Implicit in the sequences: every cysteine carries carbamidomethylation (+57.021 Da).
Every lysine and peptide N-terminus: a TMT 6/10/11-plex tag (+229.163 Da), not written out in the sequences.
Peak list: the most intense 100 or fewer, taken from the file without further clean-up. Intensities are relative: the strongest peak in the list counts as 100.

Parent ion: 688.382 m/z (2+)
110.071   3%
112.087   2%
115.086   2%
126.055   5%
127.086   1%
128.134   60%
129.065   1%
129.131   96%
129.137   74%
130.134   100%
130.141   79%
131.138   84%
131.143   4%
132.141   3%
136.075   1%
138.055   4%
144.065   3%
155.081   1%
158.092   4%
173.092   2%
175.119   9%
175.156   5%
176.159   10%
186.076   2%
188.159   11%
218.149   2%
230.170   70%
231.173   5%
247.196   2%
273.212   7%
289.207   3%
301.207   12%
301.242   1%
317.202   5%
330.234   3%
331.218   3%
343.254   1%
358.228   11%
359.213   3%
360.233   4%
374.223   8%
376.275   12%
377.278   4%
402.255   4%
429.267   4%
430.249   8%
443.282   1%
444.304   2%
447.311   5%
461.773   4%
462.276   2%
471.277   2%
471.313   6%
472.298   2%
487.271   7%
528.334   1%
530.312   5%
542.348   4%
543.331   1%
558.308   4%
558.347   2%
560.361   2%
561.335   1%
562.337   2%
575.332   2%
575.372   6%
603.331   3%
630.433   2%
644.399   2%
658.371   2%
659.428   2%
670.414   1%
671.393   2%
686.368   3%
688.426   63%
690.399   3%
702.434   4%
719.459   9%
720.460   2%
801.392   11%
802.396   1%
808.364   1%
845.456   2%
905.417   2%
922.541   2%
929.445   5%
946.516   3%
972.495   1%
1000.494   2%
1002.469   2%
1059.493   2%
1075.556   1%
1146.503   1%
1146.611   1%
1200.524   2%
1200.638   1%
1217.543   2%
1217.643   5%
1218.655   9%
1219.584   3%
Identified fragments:
376.28 → y1
447.31 → y2
575.37 → y3
690.40 → y4
946.52 → y7
1075.56 → y8
301.21 → b1
430.25 → b2
487.27 → b3
558.31 → b4
686.37 → b5
801.39 → b6
929.45 → b7
1000.49 → b8
558.35 → y3-17
273.21 → a1
402.26 → a2
530.31 → a4
658.37 → a5
972.50 → a8
230.17 → cleaved tag
128.13 → reporter ion
129.13 → reporter ion
129.14 → reporter ion
130.13 → reporter ion
130.14 → reporter ion
131.14 → reporter ion
131.14 → reporter ion
132.14 → reporter ion isotope
231.17 → cleaved tag isotope
377.28 → y1 isotope
802.40 → b6 isotope
Best candidate: AEGAQN[+0.9840]QAK
Confidence in the match: 99%
Molecular formula: C52[13C]8H100N14[15N]2O20
Explained intensity: 71%
Bonds covered: 8 of 8
Organism: Homo sapiens
Observed mass: 1374.749 Da
Residues whose order the peaks leave open: none

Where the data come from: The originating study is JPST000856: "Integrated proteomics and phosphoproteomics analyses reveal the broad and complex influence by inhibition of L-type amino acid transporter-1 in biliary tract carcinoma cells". Source organism: Homo sapiens. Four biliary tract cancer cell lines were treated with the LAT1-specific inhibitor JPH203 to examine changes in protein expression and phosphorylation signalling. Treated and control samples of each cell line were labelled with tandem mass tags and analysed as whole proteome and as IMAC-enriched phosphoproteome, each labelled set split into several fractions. Sample details: strain: KKU-100; material: biliary tract cancer cells; extract: whole proteome. The sample was digested using trypsin. What were the spectra measured on? Q Exactive.